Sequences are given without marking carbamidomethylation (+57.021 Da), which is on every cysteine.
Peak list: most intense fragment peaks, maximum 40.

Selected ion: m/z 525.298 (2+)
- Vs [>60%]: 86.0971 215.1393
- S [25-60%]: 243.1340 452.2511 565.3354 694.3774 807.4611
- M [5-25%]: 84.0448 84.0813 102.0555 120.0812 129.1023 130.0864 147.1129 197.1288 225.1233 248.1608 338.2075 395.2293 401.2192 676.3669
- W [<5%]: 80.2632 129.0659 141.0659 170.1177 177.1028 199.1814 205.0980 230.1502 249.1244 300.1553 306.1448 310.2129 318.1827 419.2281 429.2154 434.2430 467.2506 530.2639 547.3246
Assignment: ELLELGFTK (confident)
Mods: none; Calculated mass: 1048.5805 Da; Intensity explained: 91%; Backbone bonds with an ion: 7 of 8
What each peak is: 147.1129: y1; 248.1608: y2; 395.2293: y3; 452.2511: y4; 565.3354: y5; 694.3774: y6; 807.4611: y7; 243.1340: b2; 129.1023: y1-H2O; 130.0864: y1-NH3; 230.1502: y2-H2O; 434.2430: y4-H2O; 547.3246: y5-H2O; 676.3669: y6-H2O; 225.1233: b2-H2O; 338.2075: b3-H2O; 467.2506: b4-H2O; 102.0555: a1; 215.1393: a2; 177.1028: int. GF-CO; 205.0980: int. GF; 249.1244: int. FT; 300.1553: int. ELG; 306.1448: int. GFT; 318.1827: int. LGF; 419.2281: int. LGFT; 84.0448: immonium E-H2O; 84.0813: immonium K-NH3; 86.0971: immonium L/I; 120.0812: immonium F

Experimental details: Experimental condition: organism: Treponema phagedenis; material: cell pellet. The protein sample was treated with trypsin for digestion. These spectra were measured on Q Exactive.